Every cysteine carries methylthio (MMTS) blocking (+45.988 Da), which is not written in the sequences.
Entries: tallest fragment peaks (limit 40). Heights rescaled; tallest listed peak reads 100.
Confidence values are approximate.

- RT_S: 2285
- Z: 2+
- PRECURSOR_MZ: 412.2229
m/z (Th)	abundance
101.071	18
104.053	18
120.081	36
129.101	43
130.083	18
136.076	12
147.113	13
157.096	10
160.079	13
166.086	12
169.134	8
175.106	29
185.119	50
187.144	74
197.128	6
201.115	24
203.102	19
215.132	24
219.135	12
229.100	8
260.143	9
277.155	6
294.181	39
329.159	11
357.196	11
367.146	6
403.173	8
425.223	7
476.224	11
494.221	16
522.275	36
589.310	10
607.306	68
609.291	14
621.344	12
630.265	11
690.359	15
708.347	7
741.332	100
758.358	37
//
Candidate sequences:
* TTVPMKF (prob. 0.99)
Monoisotopic mass: 822.4310 Da; Mass error: +0.3 ppm; Share of listed intensity explained: 26%; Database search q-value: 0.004; Cleavage: one end was not made by the enzyme
Fragment annotation:
* 166.086 = y1
* 294.181 = y2
* 425.223 = y3
* 522.275 = y4
* 621.344 = y5
* 203.102 = b2
* 277.155 = y2-NH3
* 175.106 = a2
* 357.196 = int(PMK)
* 104.053 = imm. M
* 120.081 = imm. F

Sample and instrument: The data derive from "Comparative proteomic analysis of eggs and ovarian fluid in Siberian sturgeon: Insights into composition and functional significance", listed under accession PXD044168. Species of origin: Acipenser baerii. Protease for the digest: trypsin. MS used: Orbitrap Exploris 480.